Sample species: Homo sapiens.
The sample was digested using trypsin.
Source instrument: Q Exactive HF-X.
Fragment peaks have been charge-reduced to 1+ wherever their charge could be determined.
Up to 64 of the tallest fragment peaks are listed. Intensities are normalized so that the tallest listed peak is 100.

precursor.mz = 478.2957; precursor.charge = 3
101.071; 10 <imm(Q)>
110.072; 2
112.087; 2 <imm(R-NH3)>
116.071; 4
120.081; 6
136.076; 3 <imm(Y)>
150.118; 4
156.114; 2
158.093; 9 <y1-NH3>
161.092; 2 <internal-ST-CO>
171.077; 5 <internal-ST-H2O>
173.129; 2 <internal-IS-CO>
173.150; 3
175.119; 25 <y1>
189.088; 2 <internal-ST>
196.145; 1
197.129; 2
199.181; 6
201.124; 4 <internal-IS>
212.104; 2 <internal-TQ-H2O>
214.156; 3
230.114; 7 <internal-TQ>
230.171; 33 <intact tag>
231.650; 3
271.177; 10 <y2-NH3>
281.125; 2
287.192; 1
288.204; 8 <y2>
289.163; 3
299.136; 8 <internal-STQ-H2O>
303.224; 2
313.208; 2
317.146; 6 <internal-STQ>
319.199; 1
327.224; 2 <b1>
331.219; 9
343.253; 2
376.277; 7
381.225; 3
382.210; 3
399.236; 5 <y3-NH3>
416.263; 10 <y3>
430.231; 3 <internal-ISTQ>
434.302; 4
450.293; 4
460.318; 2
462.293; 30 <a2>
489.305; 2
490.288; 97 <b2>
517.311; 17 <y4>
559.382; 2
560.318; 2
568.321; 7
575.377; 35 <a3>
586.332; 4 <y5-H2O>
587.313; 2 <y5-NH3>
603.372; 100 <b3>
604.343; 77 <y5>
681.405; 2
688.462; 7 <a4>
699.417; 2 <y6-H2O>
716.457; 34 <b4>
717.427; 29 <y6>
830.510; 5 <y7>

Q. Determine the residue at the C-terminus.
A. That is arginine (R).

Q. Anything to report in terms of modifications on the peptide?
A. Yes, as follows: a TMT 6/10/11-plex tag on the N-terminus.

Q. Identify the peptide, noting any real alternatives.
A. [TMT6plex]-PYLLISTQIR, probability 0.99